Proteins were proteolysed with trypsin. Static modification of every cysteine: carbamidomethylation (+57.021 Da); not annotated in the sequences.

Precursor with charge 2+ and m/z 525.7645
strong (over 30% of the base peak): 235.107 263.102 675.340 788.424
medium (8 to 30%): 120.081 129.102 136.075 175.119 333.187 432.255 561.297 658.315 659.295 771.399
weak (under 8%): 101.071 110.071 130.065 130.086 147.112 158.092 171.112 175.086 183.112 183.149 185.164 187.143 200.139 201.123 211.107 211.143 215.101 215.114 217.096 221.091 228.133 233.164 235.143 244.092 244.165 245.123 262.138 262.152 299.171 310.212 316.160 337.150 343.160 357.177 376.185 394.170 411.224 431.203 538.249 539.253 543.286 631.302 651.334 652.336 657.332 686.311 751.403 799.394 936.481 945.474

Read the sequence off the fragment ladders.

The 2+ precursor at m/z 525.7645 corresponds to a neutral mass of 1049.514 Da.

Reading the y ions from the C-terminus, with water plus a proton (19.018) as the start:
y1 175.119: +156.101 = R
y2 262.152: +87.033 = S
y3 333.187: +71.035 = A
y4 432.255: +99.068 = V
y5 561.297: +129.042 = E
y6 675.340: +114.043 = N
y7 788.424: +113.084 = L/I
Delta (MH+ - last y): 262.10 = tentatively D + F, or M + M, order unknown

For the b series, read from the N-terminus and start from a proton (1.007):
b2 263.102: +262.095 = tentatively D + F, or M + M, order unknown
b3 376.185: +113.083 = L/I

So far the sequence reads <262.095>LNEVASR, with masses in place of the unread parts. L = Leu or Ile.

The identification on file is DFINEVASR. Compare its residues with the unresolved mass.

DF weighs 262.095, for the gap of 262.095.
The peptide's calculated mass is 1049.514 Da.

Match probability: 99%
Peaks accounted for:
175.119: y1
262.152: y2
333.187: y3
432.255: y4
561.297: y5
675.340: y6
788.424: y7
263.102: b2
376.185: b3
158.092: y1-17
245.123: y2-17
316.160: y3-17
543.286: y5-18
657.332: y6-18
658.315: y6-17
771.399: y7-17
235.107: a2
171.112: int. VA
200.139: int. IN-28
228.133: int. IN
244.092: int. NE
343.160: int. NEV
357.177: int. INE
120.081: immonium F